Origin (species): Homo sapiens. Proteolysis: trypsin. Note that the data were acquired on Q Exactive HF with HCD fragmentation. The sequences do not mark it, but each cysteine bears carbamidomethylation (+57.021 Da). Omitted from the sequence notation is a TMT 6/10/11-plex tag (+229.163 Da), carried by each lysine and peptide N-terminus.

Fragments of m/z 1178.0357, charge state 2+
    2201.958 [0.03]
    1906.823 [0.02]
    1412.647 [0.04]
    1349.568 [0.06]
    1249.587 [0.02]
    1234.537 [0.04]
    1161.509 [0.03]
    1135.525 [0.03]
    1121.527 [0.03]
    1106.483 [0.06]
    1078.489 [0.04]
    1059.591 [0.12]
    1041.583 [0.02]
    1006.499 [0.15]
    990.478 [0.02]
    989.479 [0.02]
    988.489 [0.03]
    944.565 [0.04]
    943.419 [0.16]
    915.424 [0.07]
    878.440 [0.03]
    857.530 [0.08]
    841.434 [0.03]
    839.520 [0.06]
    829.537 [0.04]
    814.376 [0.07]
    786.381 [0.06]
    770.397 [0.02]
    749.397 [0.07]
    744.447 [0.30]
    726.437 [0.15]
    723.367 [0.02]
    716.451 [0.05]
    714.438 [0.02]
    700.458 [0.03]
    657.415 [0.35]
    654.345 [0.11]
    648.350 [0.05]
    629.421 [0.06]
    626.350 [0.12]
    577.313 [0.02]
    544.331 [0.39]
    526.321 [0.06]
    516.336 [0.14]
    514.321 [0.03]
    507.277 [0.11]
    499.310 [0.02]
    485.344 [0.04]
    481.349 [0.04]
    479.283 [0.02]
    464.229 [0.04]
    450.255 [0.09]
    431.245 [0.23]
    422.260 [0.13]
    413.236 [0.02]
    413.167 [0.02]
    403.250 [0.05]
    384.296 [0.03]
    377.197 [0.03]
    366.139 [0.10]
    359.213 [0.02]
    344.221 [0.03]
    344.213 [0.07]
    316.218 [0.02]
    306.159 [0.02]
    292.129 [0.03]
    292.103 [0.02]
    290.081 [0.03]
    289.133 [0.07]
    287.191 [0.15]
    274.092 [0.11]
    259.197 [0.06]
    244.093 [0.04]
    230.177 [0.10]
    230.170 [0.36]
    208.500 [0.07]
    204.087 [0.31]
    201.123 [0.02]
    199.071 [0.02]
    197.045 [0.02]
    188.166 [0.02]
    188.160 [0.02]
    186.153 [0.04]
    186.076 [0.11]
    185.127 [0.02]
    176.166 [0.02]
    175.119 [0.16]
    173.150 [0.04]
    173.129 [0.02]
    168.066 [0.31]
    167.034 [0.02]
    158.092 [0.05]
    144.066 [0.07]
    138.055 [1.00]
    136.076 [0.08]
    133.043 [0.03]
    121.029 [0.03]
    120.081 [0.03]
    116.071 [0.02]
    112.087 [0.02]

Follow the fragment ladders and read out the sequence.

The precursor at m/z 1178.0357 with charge 2+ has a neutral mass of 2354.057 Da.

y-ion series, C-terminus onward, starting at 19.018 (water plus a proton):
y1 175.119: +156.101 = R
y2 306.159: +131.040 = M
y3 377.197: +71.038 = A
y4 464.229: +87.032 = S
y5 577.313: +113.084 = L/I
y6 648.350: +71.037 = A
y7 749.397: +101.047 = T
y8 878.440: +129.043 = E
y9 1006.499: +128.059 = Q
y10 1121.527: +115.028 = D
y11 1249.587: +128.060 = Q
y12 1412.647: +163.060 = Y
From the final y ion to the whole peptide (MH+): 942.42 = unidentified residues

The b series goes from the N-terminus, and its starting value is a proton (1.007):
b1 287.191: +286.184 = G with the terminal +229.16
b2 450.255: +163.064 = Y
b3 507.277: +57.022 = G
b4 654.345: +147.068 = F
b5 814.376: +160.031 = C(+57.02)
b6 943.419: +129.043 = E
b7 1106.483: +163.064 = Y
b8 1234.537: +128.054 = Q
b9 1349.568: +115.031 = D

The sequence assigned to this spectrum is GYGFCEYQDQETALSAMR, and its computed mass is 2354.051 Da. The ladders do not distinguish L from I.

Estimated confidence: 0.99
Peak labels:
ion	m/z
immonium R-NH3	112.087
immonium F	120.081
immonium C(cam)	133.043
immonium Y	136.076
y1-NH3	158.092
y1	175.119
intact tag	230.170
a1	259.197
b1	287.191
y2-NH3	289.133
y2	306.159
y3	377.197
a2	422.260
b2	450.255
y4	464.229
a3	479.283
b3	507.277
y5	577.313
a4	626.350
y6	648.350
b4	654.345
y7	749.397
a5	786.381
b5	814.376
y8	878.440
a6	915.424
b6	943.419
y9-H2O	988.489
y9-NH3	989.479
y9-NH3 isotope	990.478
y9	1006.499
a7	1078.489
b7	1106.483
y10	1121.527
b8	1234.537
y11	1249.587
b9	1349.568
y12	1412.647